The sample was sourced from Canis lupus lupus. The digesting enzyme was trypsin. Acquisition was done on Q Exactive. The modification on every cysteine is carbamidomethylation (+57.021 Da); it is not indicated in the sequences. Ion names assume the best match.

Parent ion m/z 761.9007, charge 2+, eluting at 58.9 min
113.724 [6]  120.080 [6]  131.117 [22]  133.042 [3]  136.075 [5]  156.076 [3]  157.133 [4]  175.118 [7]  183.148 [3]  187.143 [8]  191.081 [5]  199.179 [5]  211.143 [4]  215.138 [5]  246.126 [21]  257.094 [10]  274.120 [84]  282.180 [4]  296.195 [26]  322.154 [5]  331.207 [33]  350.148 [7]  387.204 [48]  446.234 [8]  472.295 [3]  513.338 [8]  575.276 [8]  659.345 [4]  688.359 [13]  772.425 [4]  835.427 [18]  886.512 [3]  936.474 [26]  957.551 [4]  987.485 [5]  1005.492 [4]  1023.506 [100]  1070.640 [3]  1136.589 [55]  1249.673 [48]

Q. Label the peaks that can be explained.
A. y1 +R at 175.118 | y3 +GV at 331.207 | y4 +D at 446.234 | y5 +E at 575.276 | y8 +TFL at 936.474 | y9 +S at 1023.506 | y10 +I at 1136.589 | y11 +L at 1249.673 | b2 +LC at 274.120 | b3 +L at 387.204 | b7 at 835.427 | y9-H2O at 1005.492 | a2 at 246.126 | imm F at 120.080 | imm C(cam) at 133.042

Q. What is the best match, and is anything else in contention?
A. LCLISTFLEDGVR (0.99)

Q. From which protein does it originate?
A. Surfeit locus protein 4 (SURF4, A0A8P0PG52), residues 31 to 43.